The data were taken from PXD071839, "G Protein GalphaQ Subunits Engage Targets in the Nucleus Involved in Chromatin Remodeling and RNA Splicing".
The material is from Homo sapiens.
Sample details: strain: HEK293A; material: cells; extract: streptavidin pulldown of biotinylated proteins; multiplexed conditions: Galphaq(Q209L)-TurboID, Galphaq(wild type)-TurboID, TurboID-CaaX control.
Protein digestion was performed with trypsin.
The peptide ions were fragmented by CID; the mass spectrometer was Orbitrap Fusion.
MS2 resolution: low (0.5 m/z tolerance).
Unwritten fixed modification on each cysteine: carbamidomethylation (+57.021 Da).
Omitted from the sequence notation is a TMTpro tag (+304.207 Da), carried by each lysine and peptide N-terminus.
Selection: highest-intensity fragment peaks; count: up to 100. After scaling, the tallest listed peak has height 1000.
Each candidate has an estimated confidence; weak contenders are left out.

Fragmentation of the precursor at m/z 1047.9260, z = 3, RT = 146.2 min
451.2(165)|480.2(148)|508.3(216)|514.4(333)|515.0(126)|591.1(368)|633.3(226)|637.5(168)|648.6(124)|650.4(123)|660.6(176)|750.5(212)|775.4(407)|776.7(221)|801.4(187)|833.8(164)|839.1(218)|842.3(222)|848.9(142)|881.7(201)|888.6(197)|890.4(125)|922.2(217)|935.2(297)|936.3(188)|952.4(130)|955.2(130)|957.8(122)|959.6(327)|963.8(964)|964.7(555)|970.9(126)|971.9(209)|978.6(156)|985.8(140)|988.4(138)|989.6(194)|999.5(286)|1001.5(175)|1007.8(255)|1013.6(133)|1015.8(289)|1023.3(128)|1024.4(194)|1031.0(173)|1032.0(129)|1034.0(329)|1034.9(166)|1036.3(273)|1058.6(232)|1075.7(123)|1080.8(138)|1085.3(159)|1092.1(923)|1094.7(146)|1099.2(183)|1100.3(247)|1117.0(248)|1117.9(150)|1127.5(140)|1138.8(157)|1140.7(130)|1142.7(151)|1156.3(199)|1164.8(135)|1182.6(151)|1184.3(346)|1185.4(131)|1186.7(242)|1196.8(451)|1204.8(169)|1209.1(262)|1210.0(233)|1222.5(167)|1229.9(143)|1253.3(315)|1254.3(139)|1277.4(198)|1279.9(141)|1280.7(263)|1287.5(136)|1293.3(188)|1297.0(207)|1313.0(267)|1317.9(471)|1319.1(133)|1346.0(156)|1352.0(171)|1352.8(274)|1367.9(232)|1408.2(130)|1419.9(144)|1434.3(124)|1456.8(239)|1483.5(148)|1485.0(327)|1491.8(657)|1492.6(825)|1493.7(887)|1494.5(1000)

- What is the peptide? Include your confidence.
  #1 NVAADIAVQLCESVANKLEGK | 99%

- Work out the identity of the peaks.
  * 451.2 = y(1)
* 508.3 = y(2)
* 637.5 = y(3)
* 750.5 = y(4)
* 1182.6 = y(5)
* 1297.0 = y(6)
* 1367.9 = y(7)
* 842.3 = y(10)(2+)
* 922.2 = y(11)(2+)
* 978.6 = y(12)(2+)
* 1092.1 = y(14)(2+)
* 1184.3 = y(16)(2+)
* 1277.4 = y(18)(2+)
* 1313.0 = y(19)(2+)
* 775.4 = b(5)
* 959.6 = b(7)
* 1058.6 = b(8)
* 1186.7 = b(9)
* 650.4 = b(10)(2+)
* 1196.8 = b(17)(2+)
* 1253.3 = b(18)(2+)
* 1317.9 = b(19)(2+)
* 1164.8 = y(5)-H2O

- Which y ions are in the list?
  y1, y2, y3, y4, y5, y6, y7, y10, y11, y12, y14, y16, y18 and y19.